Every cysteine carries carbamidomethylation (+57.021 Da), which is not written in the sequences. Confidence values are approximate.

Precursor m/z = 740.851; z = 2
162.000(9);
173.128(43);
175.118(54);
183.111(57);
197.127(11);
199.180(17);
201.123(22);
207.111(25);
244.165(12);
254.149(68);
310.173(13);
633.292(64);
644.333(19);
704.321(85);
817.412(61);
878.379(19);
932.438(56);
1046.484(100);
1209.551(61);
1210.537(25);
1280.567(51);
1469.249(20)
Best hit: ISAYNDLANQSER
Certainty: almost certain, 99%
Modifications: none; Formula: C61H97N19O24; Backbone bonds with an ion: 8 of 12; Observed mass: 1479.687 Da; Residues whose order the peaks leave open: I1-S2, N9-E12
Interpreted peaks: 175.12 (y1), 633.29 (y5), 704.32 (y6), 817.41 (y7), 932.44 (y8), 1046.48 (y9), 1209.55 (y10), 201.12 (b2), 183.11 (b2-H2O), 254.15 (b3-H2O), 173.13 (a2), 244.17 (a3)

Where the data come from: For digestion, trypsin was used. The instrument used was Q Exactive.